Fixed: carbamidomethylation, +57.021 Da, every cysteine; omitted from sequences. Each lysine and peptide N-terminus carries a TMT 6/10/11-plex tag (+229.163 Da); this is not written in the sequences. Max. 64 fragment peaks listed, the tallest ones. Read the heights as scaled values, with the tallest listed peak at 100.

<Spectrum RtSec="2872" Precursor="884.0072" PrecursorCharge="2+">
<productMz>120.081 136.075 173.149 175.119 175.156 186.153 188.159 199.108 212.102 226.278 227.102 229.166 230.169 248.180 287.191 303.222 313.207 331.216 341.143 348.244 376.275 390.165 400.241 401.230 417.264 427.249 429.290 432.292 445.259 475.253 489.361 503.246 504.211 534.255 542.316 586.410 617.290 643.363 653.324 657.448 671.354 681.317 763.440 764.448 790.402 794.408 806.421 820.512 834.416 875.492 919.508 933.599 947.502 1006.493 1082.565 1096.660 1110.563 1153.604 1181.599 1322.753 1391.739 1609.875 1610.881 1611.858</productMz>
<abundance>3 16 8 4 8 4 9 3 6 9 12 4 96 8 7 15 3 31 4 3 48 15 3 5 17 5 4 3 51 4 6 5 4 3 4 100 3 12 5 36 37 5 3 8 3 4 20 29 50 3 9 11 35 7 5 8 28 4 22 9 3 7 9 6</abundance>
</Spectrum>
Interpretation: TNPEYIYAPLK
Posterior probability: 0.99
Bond coverage: 10 of 10; Taxon: Homo sapiens; Stretches of unproven order: none
Peak identities: {"136.075": "Y immonium", "199.108": "internal PE-CO", "212.102": "internal NP", "227.102": "internal PE", "230.169": "tag ion", "303.222": "a1+", "331.216": "b1+", "341.143": "internal NPE", "376.275": "y1+", "390.165": "internal PEY", "417.264": "a2+", "427.249": "b2-H2O+", "445.259": "b2+", "489.361": "y2+", "503.246": "internal PEYI", "504.211": "internal NPEY", "542.316": "b3+", "586.410": "y3+", "643.363": "a4+", "657.448": "y4+", "671.354": "b4+", "806.421": "a5+", "820.512": "y5+", "834.416": "b5+", "875.492": "precursor-NH3++", "919.508": "a6+", "933.599": "y6+", "947.502": "b6+", "1082.565": "a7+", "1096.660": "y7+", "1110.563": "b7+", "1153.604": "a8+", "1181.599": "b8+", "1322.753": "y9+", "1391.739": "b10+"}

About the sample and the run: The specimen is from Homo sapiens. The sample: strain: SaOS-2; material: osteosarcoma cells; tmt mix: MST4 overexpression and empty vector control, three replicates each. The protein sample was treated with trypsin for digestion. Acquisition details: instrument Orbitrap Fusion, fragmentation HCD.